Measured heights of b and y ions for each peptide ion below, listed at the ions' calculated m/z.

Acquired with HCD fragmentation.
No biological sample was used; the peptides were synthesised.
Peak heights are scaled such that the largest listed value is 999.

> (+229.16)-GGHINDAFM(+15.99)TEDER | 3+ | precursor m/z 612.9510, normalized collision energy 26
175.119: 80 y1;
241.140: 140 b3++;
297.682: 140 b4++;
304.162: 290 y2;
344.213: 10 b2;
354.703: 390 b5++;
398.661: 40 y6++;
412.217: 979 b6++;
419.188: 70 y3;
447.735: 999 b7++;
472.195: 100 y7++;
481.272: 559 b3;
521.269: 290 b8++;
548.231: 110 y4;
594.356: 140 b4;
594.787: 240 b9++;
622.248: 30 y10++;
645.311: 40 b10++;
649.279: 350 y5;
678.790: 30 y11++;
708.399: 40 b5;
709.832: 30 b11++;
767.346: 170 b12++;
796.314: 350 y6;
823.426: 70 b6;
831.867: 30 b13++;
894.463: 100 b7;
943.383: 370 y7;
1014.420: 150 y8;
1041.531: 50 b8;
1129.447: 140 y9;
1243.490: 160 y10

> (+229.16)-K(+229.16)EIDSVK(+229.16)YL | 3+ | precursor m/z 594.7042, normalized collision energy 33
294.218: 60 b1++;
295.165: 20 y2;
358.739: 280 b2++;
415.281: 180 b3++;
472.794: 999 b4++;
516.310: 110 b5++;
565.845: 140 b6++;
652.423: 130 y3;
744.474: 20 b7++;
751.492: 30 y4;
838.524: 270 y5;
944.582: 20 b4;
953.551: 80 y6;
1066.635: 40 y7;
1195.677: 10 y8

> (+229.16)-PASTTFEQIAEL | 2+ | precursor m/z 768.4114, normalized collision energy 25
132.102: 50 y1;
261.145: 100 y2;
332.182: 120 y3;
398.260: 50 b2;
586.340: 90 b4;
687.387: 310 b5;
702.367: 70 y6;
834.456: 460 b6;
963.498: 310 b7;
1091.557: 999 b8;
1204.641: 310 b9;
1275.678: 270 b10

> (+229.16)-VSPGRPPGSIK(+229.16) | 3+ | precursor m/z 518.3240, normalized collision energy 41
329.239: 609 b1;
363.727: 559 b5++;
365.737: 350 y5++;
376.276: 589 y1;
414.263: 719 y6++;
416.271: 999 b2;
489.360: 240 y2;
532.806: 120 b9++;
569.351: 380 y9++;
570.345: 310 b4;
576.392: 290 y3;
612.867: 609 y10++;
633.413: 490 y4;
726.446: 50 b5;
730.466: 969 y5;
827.519: 959 y6

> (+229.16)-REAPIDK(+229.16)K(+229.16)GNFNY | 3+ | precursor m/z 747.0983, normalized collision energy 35
386.271: 384 b1;
456.261: 384 b6++;
515.314: 154 b2;
586.351: 154 b3;
634.890: 77 b7++;
664.890: 999 y7++;
813.519: 77 b8++;
827.472: 154 y10++;
862.990: 77 y11++;
911.515: 999 b6;
927.512: 77 y12++

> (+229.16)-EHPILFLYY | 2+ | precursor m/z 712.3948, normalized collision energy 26
182.081: 20 y1;
345.145: 180 y2;
353.708: 160 b4++;
410.250: 500 b5++;
458.229: 20 y3;
483.784: 999 b6++;
496.272: 110 b2;
540.326: 490 b7++;
593.324: 10 b3;
605.297: 10 y4;
621.858: 50 b8++;
706.409: 150 b4;
718.381: 10 y5;
819.493: 150 b5;
928.518: 20 y7;
966.561: 190 b6;
1079.645: 210 b7

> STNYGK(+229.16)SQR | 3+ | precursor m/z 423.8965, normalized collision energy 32
175.119: 120 y1;
189.087: 90 b2;
303.130: 10 b3;
303.178: 20 y2;
374.237: 60 y4++;
390.210: 80 y3;
402.748: 500 y5++;
484.280: 500 y6++;
541.301: 999 y7++;
591.825: 80 y8++;
804.489: 20 y5

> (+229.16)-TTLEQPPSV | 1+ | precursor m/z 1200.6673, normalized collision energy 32
205.118: 10 y2;
302.171: 130 y3;
331.218: 90 b1;
399.224: 529 y4;
432.266: 200 b2;
545.350: 200 b3;
674.392: 709 b4;
802.451: 999 b5;
899.504: 80 b6;
1083.588: 20 b8

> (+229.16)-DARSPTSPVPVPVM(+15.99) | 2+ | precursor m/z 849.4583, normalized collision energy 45
166.053: 999 y1;
265.122: 509 y2;
345.197: 440 b1;
362.174: 390 y3;
416.234: 120 b2;
461.243: 20 y4;
472.754: 180 b7++;
521.280: 190 b8++;
570.814: 160 b9++;
572.335: 170 b3;
619.341: 80 b10++;
659.367: 30 b4;
668.875: 20 b11++;
841.449: 10 y8;
857.468: 20 b6;
944.500: 40 b7;
1041.553: 30 b8;
1140.621: 50 b9

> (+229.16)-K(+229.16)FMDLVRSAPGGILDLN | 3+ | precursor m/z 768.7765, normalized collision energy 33
133.061: 304 y1;
246.145: 174 y2;
361.172: 43 y3;
433.272: 22 b3++;
474.256: 22 y4;
490.786: 196 b4++;
547.328: 22 b5++;
674.912: 43 b7++;
718.428: 43 b8++;
753.947: 130 b9++;
798.436: 22 y8;
830.984: 43 b11++;
859.495: 239 b12++;
916.037: 456 b13++;
972.579: 217 b14++;
980.564: 65 b4;
1030.092: 999 b15++;
1086.634: 65 b16++